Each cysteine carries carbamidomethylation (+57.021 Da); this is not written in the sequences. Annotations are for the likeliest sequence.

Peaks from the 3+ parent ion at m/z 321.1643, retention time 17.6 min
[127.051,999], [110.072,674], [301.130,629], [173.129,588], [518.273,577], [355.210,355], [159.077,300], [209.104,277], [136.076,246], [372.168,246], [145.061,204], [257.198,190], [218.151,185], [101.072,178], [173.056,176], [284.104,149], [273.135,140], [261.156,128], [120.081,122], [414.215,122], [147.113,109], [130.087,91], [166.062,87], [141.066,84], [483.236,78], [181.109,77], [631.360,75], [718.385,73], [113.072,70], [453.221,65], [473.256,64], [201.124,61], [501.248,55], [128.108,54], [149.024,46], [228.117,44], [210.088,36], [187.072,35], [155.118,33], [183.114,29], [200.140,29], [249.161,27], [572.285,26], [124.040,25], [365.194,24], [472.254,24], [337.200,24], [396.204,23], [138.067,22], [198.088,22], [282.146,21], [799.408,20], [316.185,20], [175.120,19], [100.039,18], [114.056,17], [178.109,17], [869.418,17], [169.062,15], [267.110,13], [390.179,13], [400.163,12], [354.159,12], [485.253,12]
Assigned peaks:
m/z 110.07: immonium H
m/z 130.09: y(1)-NH3
m/z 136.08: immonium Y
m/z 145.06: a(2)
m/z 147.11: y(1)
m/z 173.06: b(2)
m/z 178.11: y(3)^2
m/z 200.14: y(2)-H2O
m/z 201.12: y(2)-NH3
m/z 218.15: y(2)
m/z 316.19: y(5)^2
m/z 337.20: y(3)-H2O
m/z 355.21: y(3)
m/z 372.17: int. YHA
m/z 414.22: int. IYH
m/z 485.25: int. IYHA
m/z 501.25: y(4)-NH3
m/z 518.27: y(4)
m/z 631.36: y(5)
m/z 718.39: y(6)
Peptide matches:
1. GDASIYHAK, probability 99%
Explained intensity: 41% | Backbone bonds with an ion: 7 of 8 | Protein: PTS fructose transporter subunit IIC (fruA, A0A0B7GV04) | Neutral mass: 960.471 Da | Order taken from the database: G1-D2

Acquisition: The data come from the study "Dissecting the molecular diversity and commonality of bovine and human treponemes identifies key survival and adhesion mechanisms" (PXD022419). Recorded for this sample: material: cell pellet. Protein cleavage by trypsin. Data were collected on Q Exactive.